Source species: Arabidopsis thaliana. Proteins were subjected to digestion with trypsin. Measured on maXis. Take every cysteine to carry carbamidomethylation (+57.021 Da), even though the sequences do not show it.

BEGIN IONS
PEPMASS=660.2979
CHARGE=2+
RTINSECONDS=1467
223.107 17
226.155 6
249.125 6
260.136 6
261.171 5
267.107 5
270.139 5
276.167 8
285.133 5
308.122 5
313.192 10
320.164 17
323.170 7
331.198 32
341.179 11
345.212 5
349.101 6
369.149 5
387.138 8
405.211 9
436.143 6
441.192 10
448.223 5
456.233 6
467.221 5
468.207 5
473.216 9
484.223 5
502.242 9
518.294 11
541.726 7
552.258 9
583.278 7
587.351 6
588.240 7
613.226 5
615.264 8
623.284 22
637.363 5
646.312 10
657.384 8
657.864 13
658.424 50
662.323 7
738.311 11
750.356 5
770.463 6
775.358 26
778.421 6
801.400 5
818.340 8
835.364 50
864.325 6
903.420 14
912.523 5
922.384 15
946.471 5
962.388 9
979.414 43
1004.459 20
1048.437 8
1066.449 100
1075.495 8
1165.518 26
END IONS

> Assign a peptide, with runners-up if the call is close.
{"GPVSGSPDMSETR": "confident, 99%"}

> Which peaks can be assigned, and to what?
y10 at 1066.449 | y7 at 835.364 | y9 at 979.414 | y11 at 1165.518 | y5 at 623.284 | b4 at 341.179 | y6 at 738.311 | y3 at 405.211 | y9-17 at 962.388 | y10-18 at 1048.437 | y2 at 276.167 | y7-17 at 818.340 | b4-18 at 323.170 | a3 at 226.155 | b6-18 at 467.221

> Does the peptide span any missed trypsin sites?
There are none.

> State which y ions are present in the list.
y2, y3, y5, y6, y7, y9, y10 and y11.

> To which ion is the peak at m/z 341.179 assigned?
That peak, m/z 341.179, is b4: the first 4 residues (GPVS), charge 1+.